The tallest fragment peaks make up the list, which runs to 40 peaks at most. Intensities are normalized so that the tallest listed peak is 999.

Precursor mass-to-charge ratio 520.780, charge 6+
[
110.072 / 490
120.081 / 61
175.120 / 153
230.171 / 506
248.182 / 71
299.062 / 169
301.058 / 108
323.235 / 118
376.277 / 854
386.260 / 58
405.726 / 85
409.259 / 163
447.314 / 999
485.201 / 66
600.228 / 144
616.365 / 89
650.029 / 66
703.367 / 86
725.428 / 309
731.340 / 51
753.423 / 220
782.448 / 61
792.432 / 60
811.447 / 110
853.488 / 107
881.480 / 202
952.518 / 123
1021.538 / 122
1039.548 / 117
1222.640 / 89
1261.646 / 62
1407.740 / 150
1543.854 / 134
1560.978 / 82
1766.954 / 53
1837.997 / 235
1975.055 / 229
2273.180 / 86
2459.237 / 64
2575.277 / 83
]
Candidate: GSK(+229.16)GGHGAASPSEK(+229.16)GAHPSGGADDVAK(+229.16) (99%)
Formula: C123[13C]12H218N37[15N]3O44
Monoisotopic mass: 3118.6364 Da
Share of listed intensity explained: 70%
Backbone bonds with an ion: 13 of 26
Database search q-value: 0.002
Taxon: Homo sapiens
Precursor neutral mass: 3118.636 Da
Order taken from the database: G1-G5, P11-G15, P18-G21, A22-D23, D24-V25
Ions assigned: immonium H = 110.07; whole tag = 230.17; y1+ = 376.28; b7++ = 405.73; y2+ = 447.31; internal PSGGAD = 485.20; b5+ = 616.37; a6+ = 725.43; b6+ = 753.42; b7-H2O+ = 792.43; a8+ = 853.49; b8+ = 881.48; b9+ = 952.52; b10+ = 1039.55; b15+ = 1766.95; b16+ = 1838.00; b17+ = 1975.06; b21+ = 2273.18; b23+ = 2459.24

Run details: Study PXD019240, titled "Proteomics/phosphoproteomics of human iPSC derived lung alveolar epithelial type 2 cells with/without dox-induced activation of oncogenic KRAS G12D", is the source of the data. The sample was sourced from Homo sapiens. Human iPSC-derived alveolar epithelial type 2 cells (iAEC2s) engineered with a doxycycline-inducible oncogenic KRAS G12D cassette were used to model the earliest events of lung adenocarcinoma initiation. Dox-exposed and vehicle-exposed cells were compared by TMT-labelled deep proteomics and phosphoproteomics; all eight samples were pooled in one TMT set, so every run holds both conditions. Experimental condition: strain: iPSC line with NKX2-1 GFP and SFTPC tdTomato reporters; material: iPSC-derived alveolar epithelial type 2 cells; genotype: doxycycline-inducible KRAS G12D in AAVS1; extract: whole proteome; tmt mix: doxycycline vs vehicle. Proteolysis: trypsin. Run on Q Exactive HF-X. Fragment m/z values are singly charged equivalents where a charge could be assigned, and as recorded otherwise.